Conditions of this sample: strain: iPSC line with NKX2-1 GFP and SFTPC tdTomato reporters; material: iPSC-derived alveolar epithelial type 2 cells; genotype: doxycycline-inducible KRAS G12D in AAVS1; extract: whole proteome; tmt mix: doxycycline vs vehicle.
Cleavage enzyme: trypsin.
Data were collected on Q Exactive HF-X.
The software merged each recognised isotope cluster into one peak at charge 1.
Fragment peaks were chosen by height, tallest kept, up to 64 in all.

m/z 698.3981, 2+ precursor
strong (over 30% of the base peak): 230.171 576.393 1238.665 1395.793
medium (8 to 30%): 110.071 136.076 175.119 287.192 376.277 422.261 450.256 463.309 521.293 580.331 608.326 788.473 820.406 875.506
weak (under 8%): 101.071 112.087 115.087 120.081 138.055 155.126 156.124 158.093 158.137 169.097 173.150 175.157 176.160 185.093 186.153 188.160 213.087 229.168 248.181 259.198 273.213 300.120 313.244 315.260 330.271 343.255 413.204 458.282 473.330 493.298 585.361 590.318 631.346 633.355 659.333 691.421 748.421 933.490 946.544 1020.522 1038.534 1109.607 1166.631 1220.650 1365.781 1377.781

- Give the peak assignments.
  376.277  y1 +K(tmt)
463.309  y2 +S
576.393  y3 +L
691.421  y4 +D
788.473  y5 +P
875.506  y6 +S
946.544  y7 +A
1109.607  y8 +Y
287.192  b1 +(tmt)-G
450.256  b2 +Y
521.293  b3 +A
608.326  b4 +S
820.406  b6 +PD
933.490  b7 +L
1020.522  b8 +S
590.318  b4-H2O
259.198  a1
422.261  a2
493.298  a3
580.331  a4
1395.793  p
185.093  internal SP
213.087  internal PD
300.120  internal SPD
413.204  internal SPDL
136.076  immonium Y
230.171  whole tag

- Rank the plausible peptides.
  (tmt)-GYASPDLSK(tmt)
Confidence in the match: secure, 99%

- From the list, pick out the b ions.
  b1, b2, b3, b4, b6, b7 and b8.

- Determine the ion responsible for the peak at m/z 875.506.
  m/z 875.506 is labelled y6, which refers to the last 6 residues (SPDLSK), charge 1+.

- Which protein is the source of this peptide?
  RAF proto-oncogene serine/threonine-protein kinase (RAF1, P04049), residues 564 to 572.